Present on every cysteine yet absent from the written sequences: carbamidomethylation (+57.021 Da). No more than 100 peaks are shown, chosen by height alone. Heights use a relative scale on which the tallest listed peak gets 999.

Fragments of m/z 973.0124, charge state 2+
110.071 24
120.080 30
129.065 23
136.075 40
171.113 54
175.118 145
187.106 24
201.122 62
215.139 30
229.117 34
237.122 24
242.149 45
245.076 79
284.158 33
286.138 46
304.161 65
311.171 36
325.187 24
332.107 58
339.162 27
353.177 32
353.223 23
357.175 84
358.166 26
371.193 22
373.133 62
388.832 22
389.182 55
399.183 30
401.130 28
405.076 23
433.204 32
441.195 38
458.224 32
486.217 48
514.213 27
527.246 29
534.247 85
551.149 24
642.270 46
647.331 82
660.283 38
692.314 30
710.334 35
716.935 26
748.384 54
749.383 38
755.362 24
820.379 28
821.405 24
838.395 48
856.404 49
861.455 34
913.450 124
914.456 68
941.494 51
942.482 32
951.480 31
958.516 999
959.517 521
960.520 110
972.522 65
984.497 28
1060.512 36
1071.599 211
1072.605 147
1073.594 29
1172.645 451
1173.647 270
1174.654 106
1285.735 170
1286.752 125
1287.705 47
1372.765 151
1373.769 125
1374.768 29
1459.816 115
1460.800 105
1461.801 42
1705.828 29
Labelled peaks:
129.065 → b(2)+
171.113 → internal GI
175.118 → y(1)+
201.122 → internal SL
215.139 → internal LT
229.117 → internal ID
242.149 → b(3)+
245.076 → internal DE
286.138 → internal GID
304.161 → y(2)+
332.107 → internal DES
339.162 → b(4)-H2O+
357.175 → b(4)+
433.204 → y(3)+
458.224 → a(5)+
486.217 → b(5)+
534.247 → y(4)+
642.270 → b(7)-H2O+
647.331 → y(5)+
660.283 → b(7)+
748.384 → y(6)+
749.383 → y(6)+ isotope
755.362 → b(8)-H2O+
856.404 → b(9)-H2O+
861.455 → y(7)+
941.494 → y(8)-NH3+
958.516 → y(8)+
959.517 → y(8)+ isotope
960.520 → y(8)+ 2nd isotope
1071.599 → y(9)+
1072.605 → y(9)+ isotope
1172.645 → y(10)+
1173.647 → y(10)+ isotope
1174.654 → y(10)+ 2nd isotope
1285.735 → y(11)+
1372.765 → y(12)+
1373.769 → y(12)+ isotope
1374.768 → y(12)+ 2nd isotope
1459.816 → y(13)+
Best hit: AGIDESSLTLPLTLTEER, 99%
Modifications: none; Precursor mass error: +2.6 ppm; Explained intensity: 75%; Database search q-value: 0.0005; Observed mass: 1944.010 Da

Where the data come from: Digested with trypsin. The instrument used was Q Exactive HF-X.